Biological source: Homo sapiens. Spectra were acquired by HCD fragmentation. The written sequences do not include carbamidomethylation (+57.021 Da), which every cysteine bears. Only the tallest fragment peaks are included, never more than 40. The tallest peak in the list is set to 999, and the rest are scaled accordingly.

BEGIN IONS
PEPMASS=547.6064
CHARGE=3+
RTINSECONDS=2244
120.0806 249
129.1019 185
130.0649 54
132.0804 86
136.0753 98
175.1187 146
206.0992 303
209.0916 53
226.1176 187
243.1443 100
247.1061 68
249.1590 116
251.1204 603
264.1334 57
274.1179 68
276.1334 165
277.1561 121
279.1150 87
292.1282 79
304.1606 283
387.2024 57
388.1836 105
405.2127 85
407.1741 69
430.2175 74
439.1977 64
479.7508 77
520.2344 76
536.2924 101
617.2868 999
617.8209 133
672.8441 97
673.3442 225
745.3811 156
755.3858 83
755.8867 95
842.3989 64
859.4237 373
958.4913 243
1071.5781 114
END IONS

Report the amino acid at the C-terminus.
Arginine, written R.

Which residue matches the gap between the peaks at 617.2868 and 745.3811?
Observed 128.0943, residue mass 128.0950, matched to lysine (K).

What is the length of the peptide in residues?
Residue count: 13.

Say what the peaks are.
| m/z | ion |
|---|---|
| 175.1187 | y1 |
| 304.1606 | y2 |
| 520.2344 | y4 |
| 617.2868 | y5 |
| 745.3811 | y6 |
| 859.4237 | y7 |
| 430.2175 | y7^2+ |
| 958.4913 | y8 |
| 479.7508 | y8^2+ |
| 1071.5781 | y9 |
| 536.2924 | y9^2+ |
| 617.8209 | y10^2+ |
| 755.3858 | y12^2+ |
| 279.1150 | b2 |
| 407.1741 | b3 |
| 842.3989 | y7-17 |
| 672.8441 | y11-18^2+ |
| 673.3442 | y11-17^2+ |
| 251.1204 | a2 |
| 243.1443 | internal-NK |
| 249.1590 | internal-YL-28 |
| 264.1334 | internal-QY-28 |
| 276.1334 | internal-FQ |
| 277.1561 | internal-YL |
| 292.1282 | internal-QY |
| 405.2127 | internal-QYL |
| 439.1977 | internal-FQY |
| 120.0806 | imm. F |
| 136.0753 | imm. Y |
| 755.8867 | y12^2+ isotope |

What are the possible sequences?
1. MFQYLVNKPSEER | almost certain

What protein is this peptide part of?
Ribonucleoside-diphosphate reductase subunit M2 B (RRM2B, Q7LG56), residues 238 to 250.

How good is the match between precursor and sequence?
-3.3 ppm, based on a calculated m/z of 547.6082.

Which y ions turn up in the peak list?
y1, y2, y4, y5, y6, y7, y8, y9, y10 and y12.

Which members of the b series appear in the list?
b2 and b3.